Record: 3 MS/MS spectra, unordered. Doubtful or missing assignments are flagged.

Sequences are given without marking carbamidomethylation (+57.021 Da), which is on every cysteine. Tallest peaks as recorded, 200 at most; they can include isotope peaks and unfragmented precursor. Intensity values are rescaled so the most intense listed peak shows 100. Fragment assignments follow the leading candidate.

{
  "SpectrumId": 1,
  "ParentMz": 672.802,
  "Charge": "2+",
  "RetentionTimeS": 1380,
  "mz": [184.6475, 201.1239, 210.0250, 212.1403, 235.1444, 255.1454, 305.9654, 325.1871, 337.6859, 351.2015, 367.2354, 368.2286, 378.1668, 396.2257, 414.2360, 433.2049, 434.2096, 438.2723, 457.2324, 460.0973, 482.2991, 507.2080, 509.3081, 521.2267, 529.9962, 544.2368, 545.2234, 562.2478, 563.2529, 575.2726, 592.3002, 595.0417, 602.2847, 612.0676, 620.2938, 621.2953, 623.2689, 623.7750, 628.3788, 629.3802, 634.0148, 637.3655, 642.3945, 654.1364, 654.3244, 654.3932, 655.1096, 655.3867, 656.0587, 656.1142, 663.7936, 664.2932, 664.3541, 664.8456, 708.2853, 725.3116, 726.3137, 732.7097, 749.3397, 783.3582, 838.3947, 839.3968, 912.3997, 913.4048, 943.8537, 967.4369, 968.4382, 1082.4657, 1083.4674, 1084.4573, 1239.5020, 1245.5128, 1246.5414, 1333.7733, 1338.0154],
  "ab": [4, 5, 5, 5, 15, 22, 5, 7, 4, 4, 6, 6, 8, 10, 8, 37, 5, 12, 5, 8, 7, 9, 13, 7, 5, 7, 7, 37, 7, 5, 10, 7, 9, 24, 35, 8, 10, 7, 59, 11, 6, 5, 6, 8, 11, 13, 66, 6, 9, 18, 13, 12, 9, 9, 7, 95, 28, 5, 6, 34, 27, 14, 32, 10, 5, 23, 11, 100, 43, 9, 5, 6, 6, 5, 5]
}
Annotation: y9 at 1082.4657, y6 at 725.3116, y9 M+1 at 1083.4674, y5 at 562.2478, y4 at 433.2049, b5 at 620.2938, b6 at 783.3582, b7 at 912.3997, y6 M+1 at 726.3137, y7 at 838.3947, y8 at 967.4369, a2 at 235.1444, y7 M+1 at 839.3968, precursor-H2O^2 at 663.7936, precursor-H2O^2 M+1 at 664.2932, y8 M+1 at 968.4382, b7 M+1 at 913.4048, y10^2 at 623.2689, a5 at 592.3002, b5-H2O at 602.2847, b4 at 507.2080, b9 at 1084.4573, b3 at 378.1668, b5 M+1 at 621.2953, y5 M+1 at 563.2529, y5-H2O at 544.2368, int YDEL at 521.2267, y6-NH3 at 708.2853, y5-NH3 at 545.2234, y10^2 M+1 at 623.7750, y4 M+1 at 434.2096
Leading candidate: VYDELYEN(deam)GNK, uncertain; alternatively VYDELYENGN(deam)K, uncertain

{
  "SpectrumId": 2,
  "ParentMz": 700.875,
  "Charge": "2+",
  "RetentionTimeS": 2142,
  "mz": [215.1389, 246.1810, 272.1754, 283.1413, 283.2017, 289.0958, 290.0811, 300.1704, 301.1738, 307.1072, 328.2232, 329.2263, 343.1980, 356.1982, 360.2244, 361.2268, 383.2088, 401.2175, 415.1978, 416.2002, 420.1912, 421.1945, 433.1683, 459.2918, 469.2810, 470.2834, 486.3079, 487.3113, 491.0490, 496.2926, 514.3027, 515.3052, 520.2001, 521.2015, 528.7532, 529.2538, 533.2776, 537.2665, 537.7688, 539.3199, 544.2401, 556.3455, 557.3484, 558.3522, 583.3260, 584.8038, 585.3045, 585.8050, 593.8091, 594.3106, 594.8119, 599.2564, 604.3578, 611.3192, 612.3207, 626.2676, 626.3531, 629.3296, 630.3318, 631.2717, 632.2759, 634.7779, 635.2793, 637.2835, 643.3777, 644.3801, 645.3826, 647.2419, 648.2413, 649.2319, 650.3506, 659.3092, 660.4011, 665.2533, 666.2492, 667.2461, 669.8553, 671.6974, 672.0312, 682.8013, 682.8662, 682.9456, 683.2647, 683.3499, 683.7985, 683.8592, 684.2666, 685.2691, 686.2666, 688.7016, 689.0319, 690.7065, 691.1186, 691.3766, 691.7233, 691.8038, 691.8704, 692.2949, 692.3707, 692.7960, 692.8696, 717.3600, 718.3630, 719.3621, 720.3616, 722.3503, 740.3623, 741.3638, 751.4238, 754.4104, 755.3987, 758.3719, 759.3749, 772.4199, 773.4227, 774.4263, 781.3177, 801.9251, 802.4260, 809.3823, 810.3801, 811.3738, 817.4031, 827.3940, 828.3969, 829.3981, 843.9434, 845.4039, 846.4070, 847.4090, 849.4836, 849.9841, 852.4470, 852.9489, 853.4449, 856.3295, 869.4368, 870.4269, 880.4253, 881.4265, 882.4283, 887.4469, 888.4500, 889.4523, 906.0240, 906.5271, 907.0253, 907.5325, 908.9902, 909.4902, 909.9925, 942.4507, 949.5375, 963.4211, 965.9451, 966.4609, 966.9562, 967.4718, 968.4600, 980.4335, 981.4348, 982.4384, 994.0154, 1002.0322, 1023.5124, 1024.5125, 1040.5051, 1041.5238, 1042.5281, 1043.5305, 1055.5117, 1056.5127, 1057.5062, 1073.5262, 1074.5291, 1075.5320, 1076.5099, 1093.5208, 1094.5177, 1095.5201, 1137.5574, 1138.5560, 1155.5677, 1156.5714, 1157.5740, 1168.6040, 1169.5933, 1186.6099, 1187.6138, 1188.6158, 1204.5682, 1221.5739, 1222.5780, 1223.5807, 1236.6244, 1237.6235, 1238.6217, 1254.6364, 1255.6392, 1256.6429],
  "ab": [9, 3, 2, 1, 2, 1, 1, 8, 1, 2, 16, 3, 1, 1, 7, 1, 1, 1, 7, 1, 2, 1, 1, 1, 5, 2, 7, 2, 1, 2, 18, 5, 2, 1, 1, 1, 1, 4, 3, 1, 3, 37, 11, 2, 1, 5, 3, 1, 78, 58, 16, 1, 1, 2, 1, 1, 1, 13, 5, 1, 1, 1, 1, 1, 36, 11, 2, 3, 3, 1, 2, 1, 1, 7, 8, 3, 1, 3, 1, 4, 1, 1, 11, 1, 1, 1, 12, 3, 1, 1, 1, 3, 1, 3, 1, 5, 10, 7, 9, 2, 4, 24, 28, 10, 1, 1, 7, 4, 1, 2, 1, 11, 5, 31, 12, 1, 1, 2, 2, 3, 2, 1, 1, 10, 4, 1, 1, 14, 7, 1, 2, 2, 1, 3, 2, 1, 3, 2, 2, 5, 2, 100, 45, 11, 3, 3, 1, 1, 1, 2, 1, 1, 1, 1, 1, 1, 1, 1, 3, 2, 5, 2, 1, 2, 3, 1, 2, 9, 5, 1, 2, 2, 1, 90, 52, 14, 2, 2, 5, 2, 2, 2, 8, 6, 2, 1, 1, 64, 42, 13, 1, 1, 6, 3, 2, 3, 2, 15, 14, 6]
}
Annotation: y8 at 887.4469, y9 at 1073.5262, y10^2 at 593.8091, y10 at 1186.6099, y10^2 M+1 at 594.3106, y9 M+1 at 1074.5291, y8 M+1 at 888.4500, y10 M+1 at 1187.6138, y5 at 556.3455, y6 at 643.3777, y7 at 772.4199, b4 at 514.3027, y10^2 M+2 at 594.8119, b3 at 328.2232, b11 at 1254.6364, b11 M+1 at 1255.6392, b7 at 845.4039, y9 M+2 at 1075.5320, b5 at 629.3296, y10 M+2 at 1188.6158, y7 M+1 at 773.4227, b6 at 758.3719, y5 M+1 at 557.3484, y8 M+2 at 889.4523, y6 M+1 at 644.3801, precursor-H2O^2 at 691.8704, b7-H2O at 827.3940, b9 at 1041.5238, b2 at 215.1389, precursor-H2O^2 M+1 at 692.3707, int LW at 300.1704, b10 at 1155.5677, a4 at 486.3079, b7 M+1 at 846.4070, b6-H2O at 740.3623, y3 at 360.2244, int LWD at 415.1978, b11 M+2 at 1256.6429, b10 M+1 at 1156.5714, y10-H2O^2 at 584.8038, b9 M+1 at 1042.5281, b4 M+1 at 515.3052, b5 M+1 at 630.3318, b6 M+1 at 759.3749, b7-H2O M+1 at 828.3969, b6-H2O M+1 at 741.3638, precursor-H2O^2 M+2 at 692.8696, y9^2 at 537.2665, b3 M+1 at 329.2263, y8-H2O at 869.4368, b11-H2O M+1 at 1237.6235, y9^2 M+1 at 537.7688, b9-H2O at 1023.5124, y10-H2O^2 M+1 at 585.3045, int LWDE at 544.2401, y2 at 246.1810, b4-H2O at 496.2926, y7-H2O at 754.4104, int LW-CO at 272.1754, b5-H2O at 611.3192, b11-H2O at 1236.6244, a4 M+1 at 487.3113, y11^2 at 650.3506, y5 M+2 at 558.3522, y8-NH3 at 870.4269, y6 M+2 at 645.3826, y9-H2O at 1055.5117, b11-H2O M+2 at 1238.6217, b10-H2O at 1137.5574, b10-H2O M+1 at 1138.5560, b10 M+2 at 1157.5740, int LWD M+1 at 416.2002, y7 M+2 at 774.4263, y10-H2O^2 M+2 at 585.8050, y4 at 459.2918, y3 M+1 at 361.2268, b9-H2O M+1 at 1024.5125, b5-H2O M+1 at 612.3207, y10-H2O at 1168.6040, a7 at 817.4031, y10-NH3 at 1169.5933, y5-NH3 at 539.3199, b7 M+2 at 847.4090, y3-NH3 at 343.1980, b9 M+2 at 1043.5305, y9-NH3^2 at 528.7532, int LW M+1 at 301.1738, y7-NH3 at 755.3987, b7-H2O M+2 at 829.3981, y9-NH3^2 M+1 at 529.2538, b8 at 942.4507, y6-NH3 at 626.3531
Leading candidate: TILWDESPVNVK, secure
From protein: HTH-type transcriptional regulator MgrA (mgrA, P0C1S0)
Specificity: one end was not made by the enzyme

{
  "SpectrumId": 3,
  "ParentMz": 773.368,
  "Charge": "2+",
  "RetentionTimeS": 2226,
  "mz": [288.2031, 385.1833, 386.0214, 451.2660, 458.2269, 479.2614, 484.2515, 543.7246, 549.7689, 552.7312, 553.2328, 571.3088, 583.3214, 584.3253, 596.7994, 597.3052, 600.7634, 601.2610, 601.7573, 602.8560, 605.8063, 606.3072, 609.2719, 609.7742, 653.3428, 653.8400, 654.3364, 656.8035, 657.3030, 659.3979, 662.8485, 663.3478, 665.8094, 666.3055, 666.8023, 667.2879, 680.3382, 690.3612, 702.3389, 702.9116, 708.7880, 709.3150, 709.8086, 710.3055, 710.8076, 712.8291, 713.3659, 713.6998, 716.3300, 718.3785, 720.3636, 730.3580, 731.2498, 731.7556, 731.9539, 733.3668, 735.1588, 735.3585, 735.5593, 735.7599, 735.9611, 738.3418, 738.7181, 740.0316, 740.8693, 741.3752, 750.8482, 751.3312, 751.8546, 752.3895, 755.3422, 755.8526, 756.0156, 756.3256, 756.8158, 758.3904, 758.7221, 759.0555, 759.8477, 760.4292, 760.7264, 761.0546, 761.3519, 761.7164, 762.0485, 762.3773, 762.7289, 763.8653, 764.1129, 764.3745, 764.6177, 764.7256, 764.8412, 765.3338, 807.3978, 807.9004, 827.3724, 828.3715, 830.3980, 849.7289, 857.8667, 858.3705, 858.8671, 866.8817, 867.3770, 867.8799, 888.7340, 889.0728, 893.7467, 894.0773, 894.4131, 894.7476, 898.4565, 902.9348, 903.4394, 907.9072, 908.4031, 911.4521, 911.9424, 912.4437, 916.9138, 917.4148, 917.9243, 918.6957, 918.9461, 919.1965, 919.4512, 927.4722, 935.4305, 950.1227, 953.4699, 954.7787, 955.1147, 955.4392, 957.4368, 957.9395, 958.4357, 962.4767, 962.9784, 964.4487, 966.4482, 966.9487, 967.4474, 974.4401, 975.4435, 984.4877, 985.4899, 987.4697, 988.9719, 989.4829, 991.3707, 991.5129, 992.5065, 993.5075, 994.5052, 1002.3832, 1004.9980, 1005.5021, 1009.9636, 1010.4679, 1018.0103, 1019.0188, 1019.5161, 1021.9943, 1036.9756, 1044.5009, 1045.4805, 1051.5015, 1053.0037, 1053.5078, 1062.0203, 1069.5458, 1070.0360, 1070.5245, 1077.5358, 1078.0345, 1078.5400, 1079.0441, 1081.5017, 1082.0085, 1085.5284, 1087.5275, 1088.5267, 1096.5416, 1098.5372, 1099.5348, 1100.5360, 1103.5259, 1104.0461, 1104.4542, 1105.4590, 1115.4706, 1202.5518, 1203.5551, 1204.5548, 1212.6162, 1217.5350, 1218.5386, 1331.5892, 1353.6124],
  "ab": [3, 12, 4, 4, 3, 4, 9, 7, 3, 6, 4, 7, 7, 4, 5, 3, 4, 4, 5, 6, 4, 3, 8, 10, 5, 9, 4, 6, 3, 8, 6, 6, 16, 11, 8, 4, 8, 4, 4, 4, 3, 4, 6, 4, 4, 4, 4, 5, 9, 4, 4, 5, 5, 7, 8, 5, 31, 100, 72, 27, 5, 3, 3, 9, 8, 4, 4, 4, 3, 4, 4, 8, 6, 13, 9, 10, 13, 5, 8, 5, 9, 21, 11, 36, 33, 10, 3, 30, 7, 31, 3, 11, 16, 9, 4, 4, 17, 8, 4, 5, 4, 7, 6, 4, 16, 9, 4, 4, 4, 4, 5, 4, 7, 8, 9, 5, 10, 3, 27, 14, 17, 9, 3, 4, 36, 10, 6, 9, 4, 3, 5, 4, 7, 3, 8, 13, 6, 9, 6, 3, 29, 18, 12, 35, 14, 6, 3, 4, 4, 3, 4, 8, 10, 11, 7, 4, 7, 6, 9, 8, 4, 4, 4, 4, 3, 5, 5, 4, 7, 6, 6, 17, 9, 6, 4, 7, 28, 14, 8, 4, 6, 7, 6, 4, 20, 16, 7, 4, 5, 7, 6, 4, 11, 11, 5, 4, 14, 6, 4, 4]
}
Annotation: y7 at 974.4401, y6 at 827.3724, y7 M+1 at 975.4435, y9 M+1 at 1203.5551, y9 at 1202.5518, y6 M+1 at 828.3715, y5 at 680.3382, y8 at 1087.5275, y8 M+1 at 1088.5267, y9 M+2 at 1204.5548, b6-NH3 at 702.3389, y3 at 451.2660, b11-H2O at 1353.6124, y10 at 1331.5892, y2 at 288.2031
Leading candidate: LTQ(deam)DLFM(ox)NDYLR, uncertain; alternatively LTQDLFM(ox)NDYLR via the M+1 peak, outside chance
From protein: Glycerol-3-phosphate dehydrogenase [NAD(P)+] (gpsA, P64190)

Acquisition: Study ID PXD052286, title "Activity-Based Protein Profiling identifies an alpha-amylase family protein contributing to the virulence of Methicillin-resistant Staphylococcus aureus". The sample comes from Staphylococcus aureus. Sample details: strain: USA300 JE2; material: cells; medium: tryptic soy agar with 100 mM MgCl2; time: 24 h growth; extract: streptavidin enrichment of probe-labelled proteins. The protease used was trypsin. Tandem mass spectra were obtained on LTQ Orbitrap by means of CID fragmentation.